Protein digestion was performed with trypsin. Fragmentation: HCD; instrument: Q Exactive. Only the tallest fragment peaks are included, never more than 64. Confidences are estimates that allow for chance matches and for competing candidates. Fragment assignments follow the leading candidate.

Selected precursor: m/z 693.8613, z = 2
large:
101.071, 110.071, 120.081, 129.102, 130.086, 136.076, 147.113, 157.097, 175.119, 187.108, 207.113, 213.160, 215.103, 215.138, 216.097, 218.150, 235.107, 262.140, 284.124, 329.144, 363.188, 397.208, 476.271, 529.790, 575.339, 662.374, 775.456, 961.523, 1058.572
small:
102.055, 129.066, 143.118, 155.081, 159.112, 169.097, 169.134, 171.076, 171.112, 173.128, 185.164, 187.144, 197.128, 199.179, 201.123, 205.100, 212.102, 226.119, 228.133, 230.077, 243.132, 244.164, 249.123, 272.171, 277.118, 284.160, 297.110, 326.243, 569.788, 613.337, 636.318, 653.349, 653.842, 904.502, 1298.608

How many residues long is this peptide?
13 amino acid residues.

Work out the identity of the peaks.
147.113 y1 | 262.140 y2 | 363.188 y3 | 476.271 y4 | 575.339 y5 | 662.374 y6 | 775.456 y7 | 904.502 y8 | 961.523 y9 | 1058.572 y10 | 529.790 y10^2+ | 215.103 b2 | 329.144 b3 | 129.102 y1-H2O | 130.086 y1-NH3 | 187.108 a2 | 284.124 internal-PGE | 397.208 internal-PGEL | 102.055 immonium E

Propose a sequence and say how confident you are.
VDNPGELSVLTDK (confidence 99%)

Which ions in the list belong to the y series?
y1, y2, y3, y4, y5, y6, y7, y8, y9 and y10.